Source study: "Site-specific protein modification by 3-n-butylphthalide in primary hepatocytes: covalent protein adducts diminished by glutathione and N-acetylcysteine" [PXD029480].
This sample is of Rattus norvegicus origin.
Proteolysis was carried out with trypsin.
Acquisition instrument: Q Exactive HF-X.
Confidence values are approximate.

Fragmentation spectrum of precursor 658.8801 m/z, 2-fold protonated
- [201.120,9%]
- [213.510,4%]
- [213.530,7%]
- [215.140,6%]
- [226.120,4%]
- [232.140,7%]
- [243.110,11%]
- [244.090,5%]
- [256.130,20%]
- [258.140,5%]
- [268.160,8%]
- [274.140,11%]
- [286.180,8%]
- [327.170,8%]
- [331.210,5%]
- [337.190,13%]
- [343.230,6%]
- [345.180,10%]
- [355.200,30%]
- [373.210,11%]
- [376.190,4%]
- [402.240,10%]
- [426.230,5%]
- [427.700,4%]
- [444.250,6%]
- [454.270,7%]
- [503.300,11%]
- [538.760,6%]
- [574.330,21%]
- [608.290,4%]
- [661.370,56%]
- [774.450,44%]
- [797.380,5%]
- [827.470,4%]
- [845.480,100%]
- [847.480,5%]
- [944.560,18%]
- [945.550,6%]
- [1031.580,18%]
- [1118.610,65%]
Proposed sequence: VVSSVALSATAVGR
Chance of being right: 99%
Modifications: none
Chemical formula: C56H101N17O19
Precursor mass error: -0.2 ppm
Intensity explained: 78%
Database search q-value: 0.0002
Neutral mass: 1315.746 Da
Residues the ladder does not order: G13-R14
Explained peaks: 232.140: y(2) | 331.210: y(3) | 402.240: y(4) | 503.300: y(5) | 574.330: y(6) | 661.370: y(7) | 774.450: y(8) | 845.480: y(9) | 944.560: y(10) | 1031.580: y(11) | 1118.610: y(12) | 286.180: b(3) | 373.210: b(4) | 827.470: y(9)-H2O | 355.200: b(4)-H2O | 454.270: b(5)-H2O | 256.130: VSS-H2O internal | 274.140: VSS internal | 345.180: SSVA internal